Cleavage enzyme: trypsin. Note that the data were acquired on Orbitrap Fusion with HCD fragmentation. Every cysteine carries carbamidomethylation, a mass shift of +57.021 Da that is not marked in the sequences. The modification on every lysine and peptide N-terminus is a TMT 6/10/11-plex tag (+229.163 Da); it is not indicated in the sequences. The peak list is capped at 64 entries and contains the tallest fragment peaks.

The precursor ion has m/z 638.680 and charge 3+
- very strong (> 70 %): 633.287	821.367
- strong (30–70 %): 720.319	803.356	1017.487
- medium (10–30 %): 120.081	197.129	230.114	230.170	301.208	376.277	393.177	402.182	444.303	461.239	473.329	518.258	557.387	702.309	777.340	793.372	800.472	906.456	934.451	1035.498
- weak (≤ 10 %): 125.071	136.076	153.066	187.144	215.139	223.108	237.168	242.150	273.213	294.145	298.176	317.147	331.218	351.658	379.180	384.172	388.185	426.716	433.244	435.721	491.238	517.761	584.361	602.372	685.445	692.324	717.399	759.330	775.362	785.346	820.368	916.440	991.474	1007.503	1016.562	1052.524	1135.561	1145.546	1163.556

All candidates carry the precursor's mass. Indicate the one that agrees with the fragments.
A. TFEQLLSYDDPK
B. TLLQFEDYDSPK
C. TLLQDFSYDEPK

Answer: C
Series b and y, matched ions: 4 for A, 7 for B and 10 for C.

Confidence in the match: 0.99
Peak labels: immonium F (120.081) | immonium Y (136.076) | whole tag (230.170) | y2²⁺ (237.168) | b1 (331.218) | y1 (376.277) | b2 (444.303) | y2 (473.329) | b3 (557.387) | y3-H2O (584.361) | y3 (602.372) | b4 (685.445) | y4 (717.399) | b5 (800.472) | b7-H2O (1016.562)